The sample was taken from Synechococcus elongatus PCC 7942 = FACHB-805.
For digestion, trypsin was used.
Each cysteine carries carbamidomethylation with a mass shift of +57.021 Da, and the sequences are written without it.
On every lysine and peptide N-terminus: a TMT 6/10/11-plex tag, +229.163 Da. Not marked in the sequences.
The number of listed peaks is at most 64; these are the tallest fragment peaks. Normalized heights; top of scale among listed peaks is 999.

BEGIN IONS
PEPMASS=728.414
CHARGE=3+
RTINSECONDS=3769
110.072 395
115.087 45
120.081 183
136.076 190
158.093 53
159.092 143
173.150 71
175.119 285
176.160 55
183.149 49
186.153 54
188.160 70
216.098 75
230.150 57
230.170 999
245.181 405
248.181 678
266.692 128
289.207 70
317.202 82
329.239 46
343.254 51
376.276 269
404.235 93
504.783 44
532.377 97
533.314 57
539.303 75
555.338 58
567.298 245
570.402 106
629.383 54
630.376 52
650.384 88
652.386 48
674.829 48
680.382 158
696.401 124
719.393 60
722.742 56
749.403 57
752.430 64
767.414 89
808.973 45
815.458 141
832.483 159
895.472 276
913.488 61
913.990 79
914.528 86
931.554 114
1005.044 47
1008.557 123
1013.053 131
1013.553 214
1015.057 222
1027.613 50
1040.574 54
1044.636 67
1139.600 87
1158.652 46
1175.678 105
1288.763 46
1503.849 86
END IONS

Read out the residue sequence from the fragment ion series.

Precursor m/z 728.414, charge 3+, neutral mass 2182.220 Da.

y-ion ladder, read starting at the C-terminus, from H2O plus a proton (19.018):
y1 376.276: +357.258 = K(+229.16)
y2 532.377: +156.101 = R
y(n) 832.483: +300.106 = a gap consistent with H + Y, or N + W
y(n) 931.554: +99.071 = V
y(n) 1044.636: +113.082 = L/I
y(n) 1175.678: +131.042 = M
y(n) 1288.763: +113.085 = L/I
y(n) 1503.849: +215.086 = a gap consistent with N + T, or Q + S
MH+ - last y ion: 679.38 = a stretch that the mass alone does not identify

b-ion ladder, read starting at the N-terminus, from a single proton (1.007):
b1 317.202: +316.195 = S with the terminal +229.16
b2 404.235: +87.033 = S
b3 567.298: +163.063 = Y
b4 680.382: +113.084 = L/I
b5 767.414: +87.032 = S
b6 895.472: +128.058 = Q
b7 1008.557: +113.085 = L/I
b8 1139.600: +131.043 = M

These singly charged ions give only part of the sequence: SSYLSQLMLV[300.106]RK. L = Leu or Ile.

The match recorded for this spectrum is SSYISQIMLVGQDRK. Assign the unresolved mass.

- GQD: calculated 300.107, observed 300.106
Calculated mass 2182.219 Da; observed 2182.220 Da.

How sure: 99%
Fragment assignments: 136.076 = immonium Y, 230.170 = cleaved tag, 266.692 = y2++, 289.207 = a1, 317.202 = b1, 376.276 = y1, 404.235 = b2, 532.377 = y2, 539.303 = a3, 567.298 = b3, 630.376 = y3-NH3, 652.386 = a4, 680.382 = b4, 722.742 = prec-NH3+++, 749.403 = b5-H2O, 752.430 = y11++, 767.414 = b5, 808.973 = y12++, 815.458 = y5-NH3, 832.483 = y5, 895.472 = b6, 914.528 = y6-NH3, 931.554 = y6, 1008.557 = b7, 1027.613 = y7-NH3, 1044.636 = y7, 1139.600 = b8, 1158.652 = y8-NH3, 1175.678 = y8, 1288.763 = y9, 1503.849 = y11